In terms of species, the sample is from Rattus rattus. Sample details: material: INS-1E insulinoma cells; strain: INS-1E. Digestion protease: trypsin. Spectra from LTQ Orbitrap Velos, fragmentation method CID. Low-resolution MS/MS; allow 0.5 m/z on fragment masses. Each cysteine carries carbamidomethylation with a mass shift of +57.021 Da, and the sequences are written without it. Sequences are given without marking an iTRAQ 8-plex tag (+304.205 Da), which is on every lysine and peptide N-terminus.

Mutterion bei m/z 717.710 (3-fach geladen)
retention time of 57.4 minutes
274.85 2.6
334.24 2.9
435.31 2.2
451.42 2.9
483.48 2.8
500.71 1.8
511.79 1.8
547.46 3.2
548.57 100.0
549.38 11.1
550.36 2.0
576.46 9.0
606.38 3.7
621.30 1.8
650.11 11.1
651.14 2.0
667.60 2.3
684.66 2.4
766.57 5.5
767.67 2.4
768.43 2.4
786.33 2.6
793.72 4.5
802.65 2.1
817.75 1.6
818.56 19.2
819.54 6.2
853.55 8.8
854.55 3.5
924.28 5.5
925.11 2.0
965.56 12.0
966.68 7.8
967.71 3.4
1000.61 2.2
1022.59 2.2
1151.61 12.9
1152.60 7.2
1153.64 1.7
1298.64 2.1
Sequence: GDEVIFGEFSW(+31.99)PK - very likely
Modified residues: dioxidation on W11
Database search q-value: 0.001
From protein: Parafibromin (Cdc73, Q4V8C8)
Residues the ladder does not order: G1-E3, V4-I5
Peak labels:
274.85 2.6 y_2++
334.24 2.9 a_1
435.31 2.2 none
451.42 2.9 y_1
483.48 2.8 b_6++
500.71 1.8 none
511.79 1.8 none
547.46 3.2 none
548.57 100.0 y_2
549.38 11.1 y_2 iso1
550.36 2.0 none
576.46 9.0 b_8++
606.38 3.7 b_3
621.30 1.8 none
650.11 11.1 b_9++
651.14 2.0 none
667.60 2.3 y_8++
684.66 2.4 b_10-H2O++
766.57 5.5 y_3
767.67 2.4 y_3 iso1
768.43 2.4 none
786.33 2.6 none
793.72 4.5 none
802.65 2.1 b_11++
817.75 1.6 none
818.56 19.2 b_5
819.54 6.2 b_5 iso1
853.55 8.8 y_4
854.55 3.5 y_4 iso1
924.28 5.5 none
925.11 2.0 none
965.56 12.0 b_6
966.68 7.8 b_6 iso1
967.71 3.4 none
1000.61 2.2 y_5
1022.59 2.2 b_7
1151.61 12.9 b_8
1152.60 7.2 b_8 iso1
1153.64 1.7 none
1298.64 2.1 b_9